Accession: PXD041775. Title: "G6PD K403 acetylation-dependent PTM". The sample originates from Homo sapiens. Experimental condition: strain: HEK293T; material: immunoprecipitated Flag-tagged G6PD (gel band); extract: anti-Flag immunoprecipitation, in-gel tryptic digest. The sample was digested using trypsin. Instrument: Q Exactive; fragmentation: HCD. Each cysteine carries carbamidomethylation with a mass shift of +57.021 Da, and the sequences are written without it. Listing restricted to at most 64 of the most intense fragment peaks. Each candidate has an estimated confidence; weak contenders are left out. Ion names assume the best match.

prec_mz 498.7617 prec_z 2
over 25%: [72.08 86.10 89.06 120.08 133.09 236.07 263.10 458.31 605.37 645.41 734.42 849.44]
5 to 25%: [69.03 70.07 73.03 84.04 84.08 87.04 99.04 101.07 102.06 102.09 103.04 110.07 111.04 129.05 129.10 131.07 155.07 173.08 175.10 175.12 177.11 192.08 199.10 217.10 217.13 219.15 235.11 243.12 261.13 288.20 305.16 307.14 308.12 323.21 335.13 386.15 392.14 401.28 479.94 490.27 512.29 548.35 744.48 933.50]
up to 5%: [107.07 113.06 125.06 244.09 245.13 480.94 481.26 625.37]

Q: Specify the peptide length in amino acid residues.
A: The peptide has 8 residues.

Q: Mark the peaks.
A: 175.12 (y1), 288.20 (y2), 401.28 (y3), 458.31 (y4), 605.37 (y5), 734.42 (y6), 849.44 (y7), 263.10 (b2), 392.14 (b3), 235.11 (a2), 84.04 (immonium E-H2O), 86.10 (immonium L/I), 102.06 (immonium E), 120.08 (immonium F)

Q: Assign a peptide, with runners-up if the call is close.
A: FDEFGIIR
Probability: 0.99

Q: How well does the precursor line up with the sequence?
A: Theoretical m/z 498.7611; mass error +1.2 ppm.

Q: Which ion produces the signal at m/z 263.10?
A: The ion at m/z 263.10 is b2, corresponding to the first 2 residues (FD), charge 1+.

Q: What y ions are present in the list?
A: y1, y2, y3, y4, y5, y6 and y7.

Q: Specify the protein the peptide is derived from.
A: Glucose-6-phosphate 1-dehydrogenase (G6PD, P11413), residues 250 to 257.